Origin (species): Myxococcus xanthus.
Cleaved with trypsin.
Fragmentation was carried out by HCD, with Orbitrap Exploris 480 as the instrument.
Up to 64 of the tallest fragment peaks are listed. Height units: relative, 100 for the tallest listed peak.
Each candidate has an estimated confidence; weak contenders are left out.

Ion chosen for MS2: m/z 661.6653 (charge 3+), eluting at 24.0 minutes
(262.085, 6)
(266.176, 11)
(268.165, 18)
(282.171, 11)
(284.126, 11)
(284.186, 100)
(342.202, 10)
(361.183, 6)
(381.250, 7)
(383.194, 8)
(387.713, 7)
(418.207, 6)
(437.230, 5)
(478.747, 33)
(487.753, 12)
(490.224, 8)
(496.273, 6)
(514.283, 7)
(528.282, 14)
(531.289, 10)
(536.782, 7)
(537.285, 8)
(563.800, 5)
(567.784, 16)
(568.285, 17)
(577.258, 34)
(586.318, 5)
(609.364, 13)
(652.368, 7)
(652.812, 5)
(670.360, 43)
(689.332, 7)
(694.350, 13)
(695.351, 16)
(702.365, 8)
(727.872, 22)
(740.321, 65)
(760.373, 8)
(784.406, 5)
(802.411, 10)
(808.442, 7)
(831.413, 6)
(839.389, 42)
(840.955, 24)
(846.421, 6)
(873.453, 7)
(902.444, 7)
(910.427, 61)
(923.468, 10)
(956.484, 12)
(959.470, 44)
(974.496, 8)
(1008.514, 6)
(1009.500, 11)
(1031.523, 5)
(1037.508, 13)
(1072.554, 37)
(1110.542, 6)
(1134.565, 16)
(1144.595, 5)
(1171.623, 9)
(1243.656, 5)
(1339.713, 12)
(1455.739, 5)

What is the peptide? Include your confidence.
{"TC(cam)KELGIATVAVYSEADR": "very high, 99%"}

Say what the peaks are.
b(2) 262.09, y(3) 361.18, b(8)^2 437.23, b(9)-18^2 478.75, b(9)^2 487.75, y(4) 490.22, b(10)-18^2 528.28, b(10)^2 537.29, b(11)-18^2 563.80, y(5) 577.26, b(6) 689.33, b(13)-17^2 695.35, y(6) 740.32, b(7)-18 784.41, b(7) 802.41, y(7) 839.39, b(8) 873.45, y(8) 910.43, b(9)-18 956.48, b(9) 974.50, y(9) 1009.50, y(10) 1110.54, b(11) 1144.60, b(12) 1243.66
Probably mixed in: WPNDLYLQDR (2+), giving y(3) 418.21, y(4) 531.29, y(5) 694.35, b(7) 902.44